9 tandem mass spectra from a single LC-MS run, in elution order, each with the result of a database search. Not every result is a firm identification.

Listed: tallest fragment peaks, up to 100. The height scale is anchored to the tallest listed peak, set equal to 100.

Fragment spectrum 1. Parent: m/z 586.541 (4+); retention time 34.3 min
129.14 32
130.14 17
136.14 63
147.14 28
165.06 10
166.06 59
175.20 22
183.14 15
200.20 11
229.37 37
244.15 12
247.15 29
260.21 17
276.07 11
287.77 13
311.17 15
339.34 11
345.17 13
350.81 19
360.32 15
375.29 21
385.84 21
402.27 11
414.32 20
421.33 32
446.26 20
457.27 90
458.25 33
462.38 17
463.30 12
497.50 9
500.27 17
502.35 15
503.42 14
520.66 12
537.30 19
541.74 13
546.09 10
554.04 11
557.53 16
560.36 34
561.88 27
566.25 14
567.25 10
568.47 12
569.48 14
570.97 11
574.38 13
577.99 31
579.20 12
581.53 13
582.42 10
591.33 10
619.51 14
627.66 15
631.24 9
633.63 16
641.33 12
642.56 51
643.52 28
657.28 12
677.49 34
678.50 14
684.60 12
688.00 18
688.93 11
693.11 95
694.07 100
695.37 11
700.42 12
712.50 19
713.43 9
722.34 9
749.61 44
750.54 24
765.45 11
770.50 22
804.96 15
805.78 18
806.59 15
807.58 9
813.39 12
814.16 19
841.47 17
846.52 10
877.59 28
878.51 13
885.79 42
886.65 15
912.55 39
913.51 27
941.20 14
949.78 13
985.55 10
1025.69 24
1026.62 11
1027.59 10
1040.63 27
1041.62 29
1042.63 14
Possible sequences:
1. VM[+15.9949]QAQGSQLTN[+0.9840]KYAEGYPGKR, probability 95%
Monoisotopic mass: 2342.1325 Da; Share of listed intensity explained: 34%; Measured neutral mass: 2342.135 Da
Peak assignments: 136.14 [Imm-Y]; 175.20 [y(1)]; 229.37 [y(4)(2+)]; 247.15 [b(2)]; 360.32 [y(3)]; 375.29 [b(3)]; 446.26 [b(4)]; 457.27 [y(4)]; 458.25 [y(4) 13C]; 574.38 [b(5)]; 642.56 [y(11)(2+)]; 677.49 [y(6)]; 678.50 [y(6) 13C]; 693.11 [y(12)(2+)]; 700.42 [b(7)-H2O]; 749.61 [y(13)(2+)]; 846.52 [b(8)]; 877.59 [y(8)]; 878.51 [y(8) 13C]; 885.79 [y(16)(2+)]; 949.78 [y(17)(2+)]; 1040.63 [y(9)]

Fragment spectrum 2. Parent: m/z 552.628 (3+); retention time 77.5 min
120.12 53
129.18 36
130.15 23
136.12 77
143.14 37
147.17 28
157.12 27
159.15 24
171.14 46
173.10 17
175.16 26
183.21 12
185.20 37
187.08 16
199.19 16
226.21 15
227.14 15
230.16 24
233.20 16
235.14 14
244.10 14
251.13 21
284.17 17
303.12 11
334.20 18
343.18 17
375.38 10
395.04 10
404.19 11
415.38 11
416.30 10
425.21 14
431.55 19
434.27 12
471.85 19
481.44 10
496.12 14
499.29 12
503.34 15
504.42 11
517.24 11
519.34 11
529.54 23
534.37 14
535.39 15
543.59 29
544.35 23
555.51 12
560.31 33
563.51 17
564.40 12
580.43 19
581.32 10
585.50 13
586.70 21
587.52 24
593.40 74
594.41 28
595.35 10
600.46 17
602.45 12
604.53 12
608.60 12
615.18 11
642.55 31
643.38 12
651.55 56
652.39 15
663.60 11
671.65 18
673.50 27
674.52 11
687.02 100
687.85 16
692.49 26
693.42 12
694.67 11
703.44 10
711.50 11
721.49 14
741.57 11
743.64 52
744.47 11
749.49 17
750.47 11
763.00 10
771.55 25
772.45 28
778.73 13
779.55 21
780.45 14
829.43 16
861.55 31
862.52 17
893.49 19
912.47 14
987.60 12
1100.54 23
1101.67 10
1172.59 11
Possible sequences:
1. VALAEN[+0.9840]DLHVPTFTK, probability 98%
Monoisotopic mass: 1654.8566 Da; Share of listed intensity explained: 33%; Measured neutral mass: 1654.862 Da
Peak assignments: 120.12 [Imm-F]; 129.18 [y(1)-H2O]; 143.14 [a(2)]; 147.17 [y(1)]; 171.14 [b(2)]; 284.17 [b(3)]; 415.38 [y(7)(2+)]; 471.85 [y(8)(2+)]; 529.54 [y(9)(2+)]; 593.40 [y(5)]; 594.41 [y(5) 13C]; 642.55 [y(11)-H2O(2+)]; 651.55 [y(11)(2+)]; 687.02 [y(12)(2+)]; 692.49 [y(6)]; 693.42 [y(6) 13C]; 743.64 [y(13)(2+)]; 829.43 [y(7)]; 1172.59 [y(10)]

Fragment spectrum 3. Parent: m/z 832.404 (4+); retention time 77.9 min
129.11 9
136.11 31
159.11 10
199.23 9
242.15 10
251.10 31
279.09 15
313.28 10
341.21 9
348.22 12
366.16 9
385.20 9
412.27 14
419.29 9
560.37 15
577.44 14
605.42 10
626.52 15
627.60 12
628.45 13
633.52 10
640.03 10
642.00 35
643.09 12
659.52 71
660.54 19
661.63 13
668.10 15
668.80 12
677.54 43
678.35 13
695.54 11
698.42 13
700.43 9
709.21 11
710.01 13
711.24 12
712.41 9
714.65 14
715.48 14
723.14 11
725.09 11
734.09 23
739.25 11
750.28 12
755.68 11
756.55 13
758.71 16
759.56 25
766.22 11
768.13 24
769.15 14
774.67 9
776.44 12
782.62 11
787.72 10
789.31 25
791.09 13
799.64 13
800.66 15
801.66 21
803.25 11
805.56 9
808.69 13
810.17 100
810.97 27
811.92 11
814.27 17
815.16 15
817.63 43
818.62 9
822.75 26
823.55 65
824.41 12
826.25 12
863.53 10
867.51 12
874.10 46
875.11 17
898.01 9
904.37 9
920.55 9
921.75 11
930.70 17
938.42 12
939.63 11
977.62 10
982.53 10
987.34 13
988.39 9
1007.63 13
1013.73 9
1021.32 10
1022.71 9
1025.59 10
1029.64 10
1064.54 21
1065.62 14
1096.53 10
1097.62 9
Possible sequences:
1. DSEGNHVQASAGEALLLSTQPGVSYSEHNLSK at M+1, probability 98%
Monoisotopic mass: 3324.5858 Da; Share of listed intensity explained: 25%; Measured neutral mass: 3325.587 Da (M+1 peak)
Peak assignments: 136.11 [Imm-Y]; 642.00 [b(13)(2+)]; 659.52 [y(12)(2+)]; 677.54 [b(14)(2+)]; 739.25 [b(7)]; 814.27 [y(7)]; 817.63 [y(15)(2+)]; 874.10 [y(16)(2+)]; 930.70 [y(17)(2+)]; 938.42 [b(9)]; 977.62 [y(8)]; 987.34 [y(18)(2+)]; 1022.71 [y(19)(2+)]; 1064.54 [y(9)]; 1065.62 [y(9) 13C]; 1096.53 [b(11)]

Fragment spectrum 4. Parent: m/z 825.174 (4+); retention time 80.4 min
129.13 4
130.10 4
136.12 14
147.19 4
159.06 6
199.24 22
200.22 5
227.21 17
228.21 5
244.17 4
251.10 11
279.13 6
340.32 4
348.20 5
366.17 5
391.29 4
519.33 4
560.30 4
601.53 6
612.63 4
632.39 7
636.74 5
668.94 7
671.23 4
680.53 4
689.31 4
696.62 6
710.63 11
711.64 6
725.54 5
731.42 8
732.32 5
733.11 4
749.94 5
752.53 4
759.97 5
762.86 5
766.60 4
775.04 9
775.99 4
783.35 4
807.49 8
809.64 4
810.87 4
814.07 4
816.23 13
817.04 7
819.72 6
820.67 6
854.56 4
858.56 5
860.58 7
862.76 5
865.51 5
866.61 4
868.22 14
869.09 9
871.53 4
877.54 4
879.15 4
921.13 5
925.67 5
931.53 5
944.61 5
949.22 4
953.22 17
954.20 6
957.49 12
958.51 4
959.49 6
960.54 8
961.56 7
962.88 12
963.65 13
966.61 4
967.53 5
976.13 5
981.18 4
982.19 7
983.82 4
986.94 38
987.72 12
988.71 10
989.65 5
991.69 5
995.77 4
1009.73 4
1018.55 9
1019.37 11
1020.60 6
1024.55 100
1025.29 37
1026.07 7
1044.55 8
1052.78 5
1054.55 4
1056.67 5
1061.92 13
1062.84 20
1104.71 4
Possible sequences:
1. ILLAQRPAQSDQAGLWEFAGGKVEPDESQR at M+1, probability 99%
Monoisotopic mass: 3295.6586 Da; Share of listed intensity explained: 37%; Measured neutral mass: 3296.667 Da (M+1 peak)
Peak assignments: 159.06 [Imm-W]; 199.24 [a(2)]; 227.21 [b(2)]; 340.32 [b(3)]; 519.33 [y(4)]; 710.63 [y(13)(2+)]; 731.42 [y(6)]; 775.04 [y(14)(2+)]; 868.22 [y(15)(2+) or y(24)(3+)]; 953.22 [y(17)(2+)]; 959.49 [y(8)]; 962.88 [y(26)(3+)]; 963.65 [a(9)]; 986.94 [y(27)(3+)]; 991.69 [b(9)]; 1024.55 [y(28)(3+)]; 1061.92 [y(29)(3+)]

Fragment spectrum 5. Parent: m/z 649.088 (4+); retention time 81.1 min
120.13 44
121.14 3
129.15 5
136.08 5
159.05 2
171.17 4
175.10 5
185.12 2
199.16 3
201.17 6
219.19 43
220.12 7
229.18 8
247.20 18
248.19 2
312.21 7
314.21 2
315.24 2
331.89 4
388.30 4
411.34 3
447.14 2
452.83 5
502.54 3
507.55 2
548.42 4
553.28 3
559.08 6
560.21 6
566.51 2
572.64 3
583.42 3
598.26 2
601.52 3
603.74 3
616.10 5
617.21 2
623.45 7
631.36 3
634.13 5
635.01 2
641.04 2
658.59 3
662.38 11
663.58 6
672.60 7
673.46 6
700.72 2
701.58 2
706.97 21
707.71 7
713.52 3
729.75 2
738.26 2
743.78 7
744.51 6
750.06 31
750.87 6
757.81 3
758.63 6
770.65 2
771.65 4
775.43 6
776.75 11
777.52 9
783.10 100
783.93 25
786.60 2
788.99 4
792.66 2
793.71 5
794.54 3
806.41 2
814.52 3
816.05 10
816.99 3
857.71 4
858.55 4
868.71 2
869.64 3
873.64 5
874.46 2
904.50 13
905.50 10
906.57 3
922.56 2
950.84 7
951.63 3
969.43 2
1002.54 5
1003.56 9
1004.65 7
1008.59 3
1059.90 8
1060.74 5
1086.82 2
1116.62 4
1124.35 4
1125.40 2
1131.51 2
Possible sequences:
1. FVVECDGEKAGLVELVEINHVHR at M+1, probability 90%
Measured neutral mass: 2592.323 Da (M+1 peak)
Peak assignments: 120.13 [Imm-F]; 175.10 [y(1)]; 219.19 [a(2)]; 229.18 [b(2)-H2O]; 247.20 [b(2)]; 312.21 [y(2)]; 411.34 [y(3)]; 548.42 [y(4)]; 662.38 [y(5)]; 706.97 [y(19)(3+)]; 750.06 [y(20)(3+)]; 775.43 [y(6)]; 783.10 [y(21)(3+)]; 816.05 [y(22)(3+)]; 904.50 [y(7)]; 1003.56 [y(8)]; 1004.65 [y(8) 13C]; 1059.90 [y(19)(2+)]; 1116.62 [y(9)]

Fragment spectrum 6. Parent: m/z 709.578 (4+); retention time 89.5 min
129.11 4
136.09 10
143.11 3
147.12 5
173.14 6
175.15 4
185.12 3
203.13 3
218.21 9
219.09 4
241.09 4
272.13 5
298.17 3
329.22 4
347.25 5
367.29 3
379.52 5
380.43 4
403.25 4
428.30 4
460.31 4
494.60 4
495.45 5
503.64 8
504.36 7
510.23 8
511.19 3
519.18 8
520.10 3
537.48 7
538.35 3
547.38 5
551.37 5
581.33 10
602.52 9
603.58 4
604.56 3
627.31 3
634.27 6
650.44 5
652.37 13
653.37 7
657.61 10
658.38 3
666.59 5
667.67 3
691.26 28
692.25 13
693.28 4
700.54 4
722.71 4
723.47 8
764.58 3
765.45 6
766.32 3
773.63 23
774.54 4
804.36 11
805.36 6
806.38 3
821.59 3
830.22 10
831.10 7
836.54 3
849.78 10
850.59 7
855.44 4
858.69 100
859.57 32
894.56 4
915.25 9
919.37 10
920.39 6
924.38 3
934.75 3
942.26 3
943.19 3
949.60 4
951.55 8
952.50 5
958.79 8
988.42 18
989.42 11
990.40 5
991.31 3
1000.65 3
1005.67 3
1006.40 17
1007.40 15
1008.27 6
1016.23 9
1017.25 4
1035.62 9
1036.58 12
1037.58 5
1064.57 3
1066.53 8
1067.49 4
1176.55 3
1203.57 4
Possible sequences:
1. HCM[+15.9949]MN[+0.9840]GLDSIGLTLQHDDAIAAYEAK at M+1, probability 90%
Measured neutral mass: 2834.283 Da (M+1 peak)
Peak assignments: 129.11 [y(1)-H2O]; 136.09 [Imm-Y]; 147.12 [y(1)]; 218.21 [y(2)]; 241.09 [b(2)]; 329.22 [y(3)-H2O]; 347.25 [y(3)]; 503.64 [b(9)(2+)]; 510.23 [y(4)]; 511.19 [y(4) 13C]; 519.18 [b(4)]; 520.10 [b(4) 13C]; 581.33 [y(5)]; 602.52 [y(11)(2+)]; 634.27 [b(5)]; 652.37 [y(6)]; 653.37 [y(6) 13C]; 691.26 [b(6)]; 692.25 [b(6) 13C]; 765.45 [y(7)]; 766.32 [y(7) 13C]; 773.63 [y(14)(2+)]; 804.36 [b(7)]; 805.36 [b(7) 13C]; 830.22 [y(15)(2+) or b(23)(3+)]; 836.54 [y(8)]; 858.69 [y(16)(2+)]; 915.25 [y(17)(2+)]; 919.37 [b(8)]; 920.39 [b(8) 13C]; 951.55 [y(9)]; 952.50 [y(9) 13C]; 958.79 [y(18)(2+)]; 988.42 [b(9)-H2O]; 989.42 [b(9)-H2O 13C]; 1006.40 [b(9)]; 1016.23 [y(19)(2+)]; 1035.62 [b(19)(2+)]; 1066.53 [y(10)]; 1067.49 [y(10) 13C]; 1176.55 [b(11)]; 1203.57 [y(11)]

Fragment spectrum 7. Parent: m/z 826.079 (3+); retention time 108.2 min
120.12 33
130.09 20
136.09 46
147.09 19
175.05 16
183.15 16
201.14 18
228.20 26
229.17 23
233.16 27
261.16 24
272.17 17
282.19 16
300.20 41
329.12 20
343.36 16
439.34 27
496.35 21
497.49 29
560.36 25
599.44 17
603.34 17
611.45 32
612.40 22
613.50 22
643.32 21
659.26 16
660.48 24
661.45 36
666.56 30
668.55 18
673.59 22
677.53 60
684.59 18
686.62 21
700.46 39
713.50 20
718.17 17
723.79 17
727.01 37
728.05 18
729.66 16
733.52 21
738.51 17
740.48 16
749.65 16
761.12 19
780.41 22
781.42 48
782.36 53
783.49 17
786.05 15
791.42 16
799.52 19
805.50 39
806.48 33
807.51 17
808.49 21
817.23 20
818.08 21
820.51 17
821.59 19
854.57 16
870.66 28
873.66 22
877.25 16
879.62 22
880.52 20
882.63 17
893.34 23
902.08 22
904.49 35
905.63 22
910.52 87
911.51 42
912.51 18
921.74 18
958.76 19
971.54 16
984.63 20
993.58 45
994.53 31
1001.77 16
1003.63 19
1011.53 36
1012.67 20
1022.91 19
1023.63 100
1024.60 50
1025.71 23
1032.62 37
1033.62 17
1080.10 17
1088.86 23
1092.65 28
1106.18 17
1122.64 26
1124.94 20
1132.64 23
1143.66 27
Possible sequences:
1. MPALFLGHGSPMNVLEDNLYTR at M+1, probability 95%
Monoisotopic mass: 2474.2086 Da; Share of listed intensity explained: 41%; Measured neutral mass: 2475.215 Da (M+1 peak)
Peak assignments: 120.12 [Imm-F]; 136.09 [Imm-Y]; 175.05 [y(1)]; 201.14 [a(2)]; 272.17 [a(3)]; 282.19 [b(3)-H2O]; 300.20 [b(3)]; 439.34 [y(3)]; 560.36 [b(5)]; 611.45 [b(12)-H2O(2+)]; 666.56 [y(5)]; 677.53 [b(13)(2+)]; 684.59 [y(11)(2+)]; 727.01 [b(14)(2+)]; 781.42 [y(6)]; 782.36 [y(21)(3+)]; 873.66 [y(15)(2+)]; 902.08 [y(16)(2+)]; 910.52 [y(7)]; 911.51 [y(7) 13C]; 958.76 [y(17)(2+)]; 993.58 [b(10)-H2O]; 994.53 [b(10)-H2O 13C]; 1011.53 [b(10)]; 1012.67 [b(10) 13C]; 1023.63 [y(8)]; 1024.60 [y(8) 13C]; 1088.86 [y(19)(2+)]; 1122.64 [y(9)]

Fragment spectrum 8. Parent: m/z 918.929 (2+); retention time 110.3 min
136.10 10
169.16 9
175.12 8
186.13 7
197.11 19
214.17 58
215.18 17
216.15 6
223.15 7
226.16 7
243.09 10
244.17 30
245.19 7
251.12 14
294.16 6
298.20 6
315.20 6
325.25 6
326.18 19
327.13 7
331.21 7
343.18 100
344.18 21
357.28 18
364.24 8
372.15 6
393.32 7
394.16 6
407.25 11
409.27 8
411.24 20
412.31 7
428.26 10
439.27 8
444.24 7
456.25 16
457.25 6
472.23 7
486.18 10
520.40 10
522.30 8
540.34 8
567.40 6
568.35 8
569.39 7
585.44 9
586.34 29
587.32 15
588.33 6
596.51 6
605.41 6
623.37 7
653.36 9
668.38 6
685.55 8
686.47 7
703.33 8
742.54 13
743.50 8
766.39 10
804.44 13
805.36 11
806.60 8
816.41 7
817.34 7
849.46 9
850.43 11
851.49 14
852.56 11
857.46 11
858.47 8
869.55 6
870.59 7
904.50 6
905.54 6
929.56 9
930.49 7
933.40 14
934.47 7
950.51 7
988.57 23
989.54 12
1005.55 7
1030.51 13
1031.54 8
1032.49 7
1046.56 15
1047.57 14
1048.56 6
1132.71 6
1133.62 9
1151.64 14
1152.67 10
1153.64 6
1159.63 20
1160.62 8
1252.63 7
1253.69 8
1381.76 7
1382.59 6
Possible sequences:
1. VNEIETYMDGVHLICT, probability 90%
Measured neutral mass: 1835.843 Da
Peak assignments: 136.10 [Imm-Y]; 186.13 [a(2)]; 197.11 [b(2)-NH3]; 214.17 [b(2)]; 223.15 [y(2)]; 315.20 [a(3)]; 325.25 [b(3)-H2O]; 326.18 [b(3)-NH3]; 343.18 [b(3)]; 428.26 [a(4)]; 439.27 [b(4)-NH3]; 456.25 [b(4)]; 457.25 [b(4) 13C]; 585.44 [b(5)]; 586.34 [y(5)]; 587.32 [y(5) 13C]; 668.38 [b(6)-H2O]; 685.55 [y(6)]; 742.54 [y(7)]; 743.50 [y(7) 13C]; 849.46 [b(7)]; 857.46 [y(8)]; 869.55 [y(15)(2+)]; 988.57 [y(9)]; 989.54 [y(9) 13C]; 1151.64 [y(10)]; 1152.67 [y(10) 13C]; 1252.63 [y(11)]; 1381.76 [y(12)]; 1382.59 [y(12) 13C]

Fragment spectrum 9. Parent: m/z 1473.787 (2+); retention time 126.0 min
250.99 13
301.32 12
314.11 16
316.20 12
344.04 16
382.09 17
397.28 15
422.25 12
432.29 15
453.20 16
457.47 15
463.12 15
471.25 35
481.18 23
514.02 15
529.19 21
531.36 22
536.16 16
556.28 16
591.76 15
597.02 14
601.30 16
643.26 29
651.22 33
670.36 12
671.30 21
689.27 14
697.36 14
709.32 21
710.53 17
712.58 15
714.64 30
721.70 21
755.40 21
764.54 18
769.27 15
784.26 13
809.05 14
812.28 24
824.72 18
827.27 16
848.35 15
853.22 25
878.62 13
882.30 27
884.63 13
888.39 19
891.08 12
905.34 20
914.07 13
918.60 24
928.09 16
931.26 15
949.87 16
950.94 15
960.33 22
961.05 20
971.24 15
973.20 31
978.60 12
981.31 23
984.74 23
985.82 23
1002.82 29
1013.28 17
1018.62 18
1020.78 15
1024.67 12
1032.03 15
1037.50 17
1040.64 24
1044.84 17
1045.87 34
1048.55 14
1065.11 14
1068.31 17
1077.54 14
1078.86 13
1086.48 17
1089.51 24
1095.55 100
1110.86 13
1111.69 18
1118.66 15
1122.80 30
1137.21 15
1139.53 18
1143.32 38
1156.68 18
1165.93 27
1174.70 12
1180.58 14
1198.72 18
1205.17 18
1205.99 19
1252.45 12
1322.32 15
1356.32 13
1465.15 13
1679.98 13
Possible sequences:
1. NAERPEGQGEAPALSGDAPLEVLLVTLAK at M+1, probability 40%
Measured neutral mass: 2945.559 Da (M+1 peak)
Peak assignments: 432.29 [y(4)]; 453.20 [b(4)-H2O]; 471.25 [b(4)]; 531.36 [y(5)]; 697.36 [b(6)]; 882.30 [b(8)]; 1045.87 [b(21)(2+)]; 1068.31 [b(10)]; 1139.53 [b(11)]

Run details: The sample was digested using trypsin. Mass spectrometer Orbitrap Fusion, fragmentation HCD. Fragment m/z values are accurate only to about 0.5.